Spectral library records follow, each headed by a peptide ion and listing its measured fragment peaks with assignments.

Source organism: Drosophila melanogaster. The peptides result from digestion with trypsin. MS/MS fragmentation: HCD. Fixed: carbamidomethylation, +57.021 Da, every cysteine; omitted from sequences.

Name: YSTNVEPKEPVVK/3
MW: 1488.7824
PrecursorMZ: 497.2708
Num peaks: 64
102.056 34 E immonium
110.072 56
119.050 79
120.082 97
129.103 103 y(1)-18
130.087 78 y(1)-17
131.119 24
133.062 26
136.076 999 Y immonium
143.082 32
147.045 34
147.114 134 y(1)
157.134 28
175.120 36
178.087 82
186.125 33 internal NV-28
189.088 21 internal ST
191.086 34
210.523 106
214.120 43 internal NV
216.099 103 internal TN
219.081 55
223.109 182 a(2)
223.157 44
226.156 38 internal PK
246.182 83 y(2)
251.104 45 b(2)
251.151 32
263.103 38
280.130 105
285.121 20 internal STN-18
303.131 41 internal STN
303.400 37
315.168 35 internal TNV
355.200 26 internal EPK
374.205 26
398.752 61 y(7)^2
402.200 34 internal STNV
442.304 121 y(4)
454.268 37 y(8)-18^2
551.322 46 internal PKEPV
553.337 29 y(5)-18
569.830 31 y(10)^2
571.348 32 y(5)
590.317 28
594.267 21
604.286 32
620.355 58 y(11)^2
650.390 76 internal PKEPVV
663.869 108 y(12)^2
689.385 27
699.443 23 y(6)
719.313 71
745.406 94 parent^2
796.497 311 y(7)
809.383 22
852.449 28
858.491 44
879.347 71
885.436 21
907.533 38 y(8)-18
925.540 84 y(8)
1024.609 44 y(9)
1081.558 23
Certainty: 0.99